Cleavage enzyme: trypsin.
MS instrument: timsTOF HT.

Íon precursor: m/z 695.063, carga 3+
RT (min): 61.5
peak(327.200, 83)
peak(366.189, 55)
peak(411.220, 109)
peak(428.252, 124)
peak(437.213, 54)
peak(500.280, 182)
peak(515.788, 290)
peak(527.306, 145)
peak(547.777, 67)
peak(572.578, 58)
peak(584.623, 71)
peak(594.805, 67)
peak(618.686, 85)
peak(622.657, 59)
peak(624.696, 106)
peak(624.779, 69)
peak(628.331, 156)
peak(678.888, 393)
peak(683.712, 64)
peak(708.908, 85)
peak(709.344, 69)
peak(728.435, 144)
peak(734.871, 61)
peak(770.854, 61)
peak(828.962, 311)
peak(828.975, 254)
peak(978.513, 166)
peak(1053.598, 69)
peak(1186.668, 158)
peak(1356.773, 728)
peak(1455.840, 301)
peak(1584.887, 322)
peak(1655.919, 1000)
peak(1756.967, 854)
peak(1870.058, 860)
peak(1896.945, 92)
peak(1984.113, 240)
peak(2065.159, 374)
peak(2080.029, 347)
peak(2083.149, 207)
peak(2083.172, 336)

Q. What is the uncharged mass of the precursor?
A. Take the m/z, subtract 1.00728, multiply what remains by 3, and you get 2082.167 Da.

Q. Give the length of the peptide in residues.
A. Number of residues: 20.

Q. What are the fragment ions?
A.
m/z 500.280: y4+
m/z 515.788: y10++
m/z 1186.668: y11+ +R
m/z 1356.773: y13+ +GL
m/z 678.888: y13++
m/z 1455.840: y14+ +V
m/z 728.435: y14++
m/z 1584.887: y15+ +E
m/z 1655.919: y16+ +A
m/z 1756.967: y17+ +T
m/z 1870.058: y18+ +L
m/z 1984.113: y19+ +N
m/z 327.200: b3+ +VNL
m/z 428.252: b4+ +T
m/z 628.331: b6+ +AE
m/z 1053.598: b10+
m/z 527.306: b10++
m/z 411.220: b4-NH3+
m/z 2083.172: precursor+

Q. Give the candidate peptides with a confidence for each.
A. VNLTAEVGLRPPPAPAPQQK, 0.99

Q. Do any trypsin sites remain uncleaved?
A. No site was missed.

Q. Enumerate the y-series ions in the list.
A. y4, y10, y11, y13, y14, y15, y16, y17, y18 and y19.

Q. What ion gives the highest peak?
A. That's y16+ at m/z 1655.919, in other words the last 16 residues (AEVGLRPPPAPAPQQK), charge 1+.

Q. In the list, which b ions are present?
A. b3, b4, b6 and b10.